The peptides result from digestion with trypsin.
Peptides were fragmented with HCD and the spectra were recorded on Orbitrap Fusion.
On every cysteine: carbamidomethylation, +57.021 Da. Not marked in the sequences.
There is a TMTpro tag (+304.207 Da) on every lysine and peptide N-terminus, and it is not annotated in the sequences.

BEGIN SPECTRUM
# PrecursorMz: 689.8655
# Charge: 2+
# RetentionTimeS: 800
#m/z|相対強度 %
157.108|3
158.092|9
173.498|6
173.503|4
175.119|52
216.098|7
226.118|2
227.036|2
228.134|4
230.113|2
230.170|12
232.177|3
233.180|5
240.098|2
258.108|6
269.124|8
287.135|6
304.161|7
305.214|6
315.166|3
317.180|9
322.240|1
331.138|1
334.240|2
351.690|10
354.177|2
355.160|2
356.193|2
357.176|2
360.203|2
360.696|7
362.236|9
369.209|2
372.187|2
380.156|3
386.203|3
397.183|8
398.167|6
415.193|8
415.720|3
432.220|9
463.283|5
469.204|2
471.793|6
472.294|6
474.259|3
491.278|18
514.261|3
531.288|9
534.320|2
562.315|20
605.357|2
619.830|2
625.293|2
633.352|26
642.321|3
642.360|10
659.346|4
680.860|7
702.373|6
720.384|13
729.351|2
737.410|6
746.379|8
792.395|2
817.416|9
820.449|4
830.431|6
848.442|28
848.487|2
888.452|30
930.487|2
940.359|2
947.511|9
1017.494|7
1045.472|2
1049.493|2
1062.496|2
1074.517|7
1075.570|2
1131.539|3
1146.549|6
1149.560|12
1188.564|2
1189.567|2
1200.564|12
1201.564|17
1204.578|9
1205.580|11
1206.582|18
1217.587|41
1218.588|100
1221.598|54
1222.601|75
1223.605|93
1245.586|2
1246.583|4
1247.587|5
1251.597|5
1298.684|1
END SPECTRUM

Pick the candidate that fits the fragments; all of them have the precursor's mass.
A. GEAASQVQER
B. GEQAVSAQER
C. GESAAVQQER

A = GEAASQVQER. Matched fragment ions of the b and y series: 17 for A, 9 for B and 11 for C.

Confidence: 99%
Annotated peaks: y1-H2O (157.11), y1-NH3 (158.09), y1 (175.12), internal-AAS (230.11), y2-NH3 (287.14), y2 (304.16), tag ion (305.21), internal-SQV (315.17), a1 (334.24), internal-QVQ (356.19), internal-VQE (357.18), b1 (362.24), internal-ASQV (386.20), y3-NH3 (415.19), y3 (432.22), a2 (463.28), b2 (491.28), y4-NH3 (514.26), y4 (531.29), a3 (534.32), b3 (562.32), a4 (605.36), b4 (633.35), y5-NH3 (642.32), y5 (659.35), p-H2O 2+ (680.86), b5-H2O (702.37), b5 (720.38), y6-NH3 (729.35), y6 (746.38), y7 (817.42), a6 (820.45), b6-H2O (830.43), b6 (848.44), y8 (888.45), b7-NH3 (930.49), b7 (947.51), y9 (1017.49), b8 (1075.57)